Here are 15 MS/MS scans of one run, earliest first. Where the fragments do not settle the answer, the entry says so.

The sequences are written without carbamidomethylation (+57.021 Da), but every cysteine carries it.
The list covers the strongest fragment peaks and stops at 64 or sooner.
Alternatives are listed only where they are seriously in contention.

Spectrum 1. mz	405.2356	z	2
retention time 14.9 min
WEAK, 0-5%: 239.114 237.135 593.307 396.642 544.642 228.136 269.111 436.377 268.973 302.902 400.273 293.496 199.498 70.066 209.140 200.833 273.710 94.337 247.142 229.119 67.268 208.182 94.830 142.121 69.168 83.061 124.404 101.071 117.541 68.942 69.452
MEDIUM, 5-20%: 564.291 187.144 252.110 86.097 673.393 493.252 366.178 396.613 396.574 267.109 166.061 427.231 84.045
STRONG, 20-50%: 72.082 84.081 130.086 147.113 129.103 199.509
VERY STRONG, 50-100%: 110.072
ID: HNLQAVK (less likely, 35%); else other (more likely than not, 65%)
Explained peaks: imm(V) (72.082), imm(Q-NH3) (84.045), imm(K-NH3) (84.081), imm(L/I) (86.097), imm(Q) (101.071), imm(H) (110.072), y1-H2O+ (129.103), y1-NH3+ (130.086), y1+ (147.113), int. NL (228.136), b2+ (252.110), int. NLQA (427.231), b4+ (493.252), b5+ (564.291)

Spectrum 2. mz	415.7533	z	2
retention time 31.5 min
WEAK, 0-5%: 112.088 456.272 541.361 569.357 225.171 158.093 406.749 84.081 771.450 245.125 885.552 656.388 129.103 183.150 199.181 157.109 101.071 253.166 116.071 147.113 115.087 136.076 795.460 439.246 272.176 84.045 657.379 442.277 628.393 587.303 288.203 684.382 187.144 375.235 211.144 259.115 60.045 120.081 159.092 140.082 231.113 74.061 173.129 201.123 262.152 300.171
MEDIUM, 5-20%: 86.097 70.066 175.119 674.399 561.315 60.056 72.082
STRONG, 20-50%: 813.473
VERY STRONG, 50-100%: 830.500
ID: NGKRLSR (more likely than not, 65%); else other (less likely, 35%)
Explained peaks: imm(S) (60.045), imm(K-NH3) (84.081), imm(L/I) (86.097), imm(R-NH3) (112.088), y1-H2O+ (157.109), y1-NH3+ (158.093), y1+ (175.119), y2-NH3+ (245.125), y2+ (262.152), a3+ (272.176), b3+ (300.171), y3+ (375.235), precursor-H2O++ (406.749), b4-NH3+ (439.246), b4+ (456.272), a5+ (541.361), b5+ (569.357), a6+ (628.393), b6+ (656.388), precursor+ (830.500)

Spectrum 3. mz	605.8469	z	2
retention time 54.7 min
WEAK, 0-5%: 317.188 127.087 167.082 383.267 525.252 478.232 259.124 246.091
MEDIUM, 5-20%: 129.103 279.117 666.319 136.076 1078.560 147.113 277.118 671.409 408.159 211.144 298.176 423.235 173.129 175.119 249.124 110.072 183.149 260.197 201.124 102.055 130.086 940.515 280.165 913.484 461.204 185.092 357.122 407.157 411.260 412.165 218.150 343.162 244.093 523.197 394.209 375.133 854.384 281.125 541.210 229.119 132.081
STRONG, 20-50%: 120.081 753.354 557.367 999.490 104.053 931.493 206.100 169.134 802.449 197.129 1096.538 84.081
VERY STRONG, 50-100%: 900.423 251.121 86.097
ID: TPDFKKYALK (less likely, 25%); else other (more likely than not, 75%)
Explained peaks: imm(K-NH3) (84.081), imm(L/I) (86.097), imm(F) (120.081), y1-H2O+ (129.103), y1-NH3+ (130.086), imm(Y) (136.076), y1+ (147.113), y2+ (260.197), b4+ (461.204)
Probable co-eluting peptide: IPVFSGADFTR (2+, m/z 605.32): y1+ (175.119), b2+ (211.144), y3+ (423.235), y6+ (666.319), y7+ (753.354), y8+ (900.423), y9+ (999.490), y10+ (1096.538)

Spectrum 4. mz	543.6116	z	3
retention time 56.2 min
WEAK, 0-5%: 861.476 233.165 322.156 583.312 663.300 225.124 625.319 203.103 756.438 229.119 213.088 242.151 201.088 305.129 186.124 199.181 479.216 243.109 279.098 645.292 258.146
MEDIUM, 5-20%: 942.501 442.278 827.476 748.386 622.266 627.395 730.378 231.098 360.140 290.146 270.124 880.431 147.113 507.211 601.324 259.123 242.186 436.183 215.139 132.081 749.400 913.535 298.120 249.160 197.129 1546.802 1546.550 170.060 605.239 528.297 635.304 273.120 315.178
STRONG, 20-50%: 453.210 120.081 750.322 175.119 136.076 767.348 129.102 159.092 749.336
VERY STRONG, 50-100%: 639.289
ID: none found
Seems to contain ions of: LKTEEFLQWYDR (3+, m/z 543.28): y1+ (175.119), b2+ (242.186), y2+ (290.146), y3+ (453.210), y4+ (639.289), b6+ (748.386), y5+ (767.348), b7+ (861.476), y6+ (880.431)

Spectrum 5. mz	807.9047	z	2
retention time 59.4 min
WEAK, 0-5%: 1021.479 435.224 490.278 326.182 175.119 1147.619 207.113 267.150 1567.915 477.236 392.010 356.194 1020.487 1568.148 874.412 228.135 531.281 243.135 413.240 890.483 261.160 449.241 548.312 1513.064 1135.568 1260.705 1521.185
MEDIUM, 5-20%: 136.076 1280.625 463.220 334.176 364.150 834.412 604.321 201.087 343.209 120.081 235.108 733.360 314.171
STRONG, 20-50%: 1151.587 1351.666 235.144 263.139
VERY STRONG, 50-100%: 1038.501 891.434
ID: VYAEIFGTENFPAR via the M+1 peak (highly likely, 90%)
Molecular formula: C75H108N18O22
Explained peaks: imm(F) (120.081), imm(Y) (136.076), y1+ (175.119), int. AE (201.087), int. YA-CO (207.113), int. YA (235.108), a2+ (235.144), int. EI (243.135), int. IF (261.160), b2+ (263.139), int. AEI (314.171), y3-NH3+ (326.182), b3+ (334.176), y3+ (343.209), int. YAE (364.150), a4+ (435.224), b4+ (463.220), int. YAEI (477.236), y4+ (490.278), y5+ (604.321), y6+ (733.360), y7+ (834.412), y8-NH3+ (874.412), y8+ (891.434), y9-H2O+ (1020.487), y9-NH3+ (1021.479), y9+ (1038.501), y10+ (1151.587), y11+ (1280.625), y12+ (1351.666)

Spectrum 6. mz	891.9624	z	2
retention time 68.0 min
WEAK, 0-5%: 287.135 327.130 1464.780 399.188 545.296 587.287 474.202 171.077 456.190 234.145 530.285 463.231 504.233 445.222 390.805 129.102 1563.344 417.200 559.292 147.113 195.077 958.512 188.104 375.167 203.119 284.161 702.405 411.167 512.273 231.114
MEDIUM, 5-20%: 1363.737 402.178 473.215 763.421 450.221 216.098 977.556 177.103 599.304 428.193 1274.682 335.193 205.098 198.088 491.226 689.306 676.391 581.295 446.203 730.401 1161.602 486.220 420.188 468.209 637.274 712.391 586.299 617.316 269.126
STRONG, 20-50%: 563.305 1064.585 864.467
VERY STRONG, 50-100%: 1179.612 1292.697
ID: unknown
Seems to contain ions of: GFNTAINSLTSILDTSK (2+, m/z 891.47): y1+ (147.113), b2+ (205.098), y2+ (234.145), y3+ (335.193), b4+ (420.188), y4+ (450.221), b5+ (491.226), y5+ (563.305), y6+ (676.391), y7+ (763.421), y8+ (864.467), y9+ (977.556), y10+ (1064.585)

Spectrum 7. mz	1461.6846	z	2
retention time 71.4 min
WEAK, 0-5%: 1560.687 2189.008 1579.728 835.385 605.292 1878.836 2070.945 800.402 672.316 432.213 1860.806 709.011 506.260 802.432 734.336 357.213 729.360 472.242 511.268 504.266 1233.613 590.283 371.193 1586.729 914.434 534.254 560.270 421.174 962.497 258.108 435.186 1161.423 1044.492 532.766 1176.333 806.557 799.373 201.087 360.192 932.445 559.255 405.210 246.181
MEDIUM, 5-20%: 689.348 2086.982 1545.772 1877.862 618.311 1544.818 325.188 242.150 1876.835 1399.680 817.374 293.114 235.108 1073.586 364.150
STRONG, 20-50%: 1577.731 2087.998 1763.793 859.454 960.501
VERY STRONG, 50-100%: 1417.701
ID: GLAYEAETPINWCPSCLTGLANEEVK (almost certain, 99%)
Molecular formula: C127H196N32O43S2
Precursor mass error: -1.0 ppm
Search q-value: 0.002
Explained peaks: int. EA (201.087), int. AY (235.108), b3+ (242.150), y2+ (246.181), int. YE (293.114), int. PIN (325.188), y3-H2O+ (357.213), int. AYE (364.150), b4+ (405.210), int. AYEA (435.186), y4+ (504.266), a5+ (506.260), int. PINW (511.268), b5+ (534.254), int. PSCLT (559.255), b6+ (605.292), y5+ (618.311), y6-NH3+ (672.316), y6+ (689.348), b7+ (734.336), y7+ (802.432), b8-H2O+ (817.374), b8+ (835.385), y8+ (859.454), b9-H2O+ (914.434), b9+ (932.445), y9+ (960.501), y18++ (1044.492), y10+ (1073.586), y11+ (1233.613), y13-H2O+ (1399.680), y13+ (1417.701), y14-NH3+ (1560.687), y14+ (1577.731), y15+ (1763.793), y16+ (1877.862), y18-NH3+ (2070.945), y18+ (2087.998)

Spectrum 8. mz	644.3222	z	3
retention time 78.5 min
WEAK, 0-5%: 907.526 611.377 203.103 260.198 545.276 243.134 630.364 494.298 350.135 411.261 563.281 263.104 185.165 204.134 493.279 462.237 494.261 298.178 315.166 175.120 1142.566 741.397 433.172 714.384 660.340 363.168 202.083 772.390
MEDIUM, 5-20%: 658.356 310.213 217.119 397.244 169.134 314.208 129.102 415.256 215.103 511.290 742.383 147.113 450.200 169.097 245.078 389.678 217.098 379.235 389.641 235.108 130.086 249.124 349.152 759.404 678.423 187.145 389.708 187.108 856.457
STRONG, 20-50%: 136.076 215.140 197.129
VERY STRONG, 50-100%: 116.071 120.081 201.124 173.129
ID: no confident match

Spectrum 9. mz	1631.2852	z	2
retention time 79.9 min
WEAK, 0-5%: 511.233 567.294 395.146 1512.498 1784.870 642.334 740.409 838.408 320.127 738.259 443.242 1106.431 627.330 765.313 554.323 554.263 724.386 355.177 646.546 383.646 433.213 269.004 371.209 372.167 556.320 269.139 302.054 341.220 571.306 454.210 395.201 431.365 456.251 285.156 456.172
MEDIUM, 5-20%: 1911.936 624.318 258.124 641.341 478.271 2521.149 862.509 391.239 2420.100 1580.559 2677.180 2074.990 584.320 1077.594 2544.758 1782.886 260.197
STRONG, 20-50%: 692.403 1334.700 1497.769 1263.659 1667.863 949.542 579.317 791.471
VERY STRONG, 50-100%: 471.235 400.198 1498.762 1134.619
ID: none found
Seems to contain ions of: NVWAIGVDSDQYEDGIYAEGQSAVLTSMIK (2+, m/z 1630.28): y2+ (260.197), y3+ (391.239), b3+ (400.198), b4+ (471.235), y4+ (478.271), y5+ (579.317), b5+ (584.320), b6+ (641.341), y6+ (692.403), b7+ (740.409), y7+ (791.471), y8+ (862.509), y9+ (949.542), y10+ (1077.594), y11+ (1134.619), y12+ (1263.659), y13+ (1334.700), y14+ (1497.769), y16+ (1667.863), y17+ (1782.886), y18+ (1911.936), y19+ (2074.990)

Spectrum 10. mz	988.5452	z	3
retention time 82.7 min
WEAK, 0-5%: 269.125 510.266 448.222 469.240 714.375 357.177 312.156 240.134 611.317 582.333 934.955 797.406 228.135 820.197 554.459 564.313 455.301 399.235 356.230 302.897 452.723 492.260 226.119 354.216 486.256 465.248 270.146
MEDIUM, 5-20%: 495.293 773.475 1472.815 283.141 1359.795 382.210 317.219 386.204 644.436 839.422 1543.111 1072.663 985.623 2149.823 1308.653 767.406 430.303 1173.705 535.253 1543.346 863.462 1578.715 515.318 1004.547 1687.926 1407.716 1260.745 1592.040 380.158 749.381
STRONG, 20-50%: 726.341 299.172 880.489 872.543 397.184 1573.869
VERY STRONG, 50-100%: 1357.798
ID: unknown

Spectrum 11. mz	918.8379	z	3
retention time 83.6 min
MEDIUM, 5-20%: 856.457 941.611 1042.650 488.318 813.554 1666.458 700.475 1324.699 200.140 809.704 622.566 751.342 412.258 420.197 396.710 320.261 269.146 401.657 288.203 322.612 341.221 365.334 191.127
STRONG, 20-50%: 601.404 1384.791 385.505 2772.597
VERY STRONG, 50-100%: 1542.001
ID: no peptide assigned

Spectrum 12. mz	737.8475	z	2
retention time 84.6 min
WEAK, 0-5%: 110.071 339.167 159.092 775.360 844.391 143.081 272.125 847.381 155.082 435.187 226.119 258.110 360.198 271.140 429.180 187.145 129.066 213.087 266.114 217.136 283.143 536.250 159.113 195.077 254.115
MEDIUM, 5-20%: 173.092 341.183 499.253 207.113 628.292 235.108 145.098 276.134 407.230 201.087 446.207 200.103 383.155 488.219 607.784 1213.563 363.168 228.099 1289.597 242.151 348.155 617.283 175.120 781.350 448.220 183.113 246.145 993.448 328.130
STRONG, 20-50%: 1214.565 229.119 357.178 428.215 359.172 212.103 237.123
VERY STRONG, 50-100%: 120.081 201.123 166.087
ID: no reliable match

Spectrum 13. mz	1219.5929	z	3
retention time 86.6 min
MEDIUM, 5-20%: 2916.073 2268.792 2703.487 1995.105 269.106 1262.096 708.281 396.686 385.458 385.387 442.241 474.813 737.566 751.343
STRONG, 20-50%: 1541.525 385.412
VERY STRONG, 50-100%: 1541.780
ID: not identified

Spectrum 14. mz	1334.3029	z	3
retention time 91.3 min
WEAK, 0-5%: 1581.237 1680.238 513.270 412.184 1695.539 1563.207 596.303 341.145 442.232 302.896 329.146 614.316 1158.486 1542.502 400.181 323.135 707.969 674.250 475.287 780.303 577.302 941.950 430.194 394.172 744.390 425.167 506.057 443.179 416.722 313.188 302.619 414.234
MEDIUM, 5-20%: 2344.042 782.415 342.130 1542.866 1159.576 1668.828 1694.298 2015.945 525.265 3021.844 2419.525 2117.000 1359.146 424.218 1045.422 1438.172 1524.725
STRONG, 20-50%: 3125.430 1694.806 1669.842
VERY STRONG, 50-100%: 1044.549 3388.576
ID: no confident match

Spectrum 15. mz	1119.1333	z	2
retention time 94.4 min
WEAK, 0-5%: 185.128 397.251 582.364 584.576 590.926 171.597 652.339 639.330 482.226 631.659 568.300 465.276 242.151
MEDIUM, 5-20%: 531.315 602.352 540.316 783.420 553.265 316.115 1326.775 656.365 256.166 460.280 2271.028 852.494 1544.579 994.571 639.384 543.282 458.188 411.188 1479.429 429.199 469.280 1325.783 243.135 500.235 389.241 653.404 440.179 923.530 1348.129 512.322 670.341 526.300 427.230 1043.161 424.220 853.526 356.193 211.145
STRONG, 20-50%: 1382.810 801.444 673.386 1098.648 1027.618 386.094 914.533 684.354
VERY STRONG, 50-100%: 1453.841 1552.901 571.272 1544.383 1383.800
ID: no confident match
Seems to contain ions of: AAIEEGIVAGGGLALIQAAAALEK (2+, m/z 1118.63): b3+ (256.166), y3+ (389.241), y4+ (460.280), y5+ (531.315), b6+ (571.272), y6+ (602.352), y7+ (673.386), b7+ (684.354), b8+ (783.420), y8+ (801.444), y9+ (914.533), y10+ (1027.618), y11+ (1098.648), y14+ (1325.783), y16+ (1453.841), y17+ (1552.901)

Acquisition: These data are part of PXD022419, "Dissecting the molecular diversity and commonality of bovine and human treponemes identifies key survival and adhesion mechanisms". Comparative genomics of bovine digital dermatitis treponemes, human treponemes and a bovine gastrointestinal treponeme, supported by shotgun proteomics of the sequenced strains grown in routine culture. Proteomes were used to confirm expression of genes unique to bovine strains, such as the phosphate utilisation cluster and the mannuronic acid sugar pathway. Conditions of this sample: organism: Treponema phagedenis; material: cell pellet. Enzyme: trypsin. These spectra were measured on Q Exactive.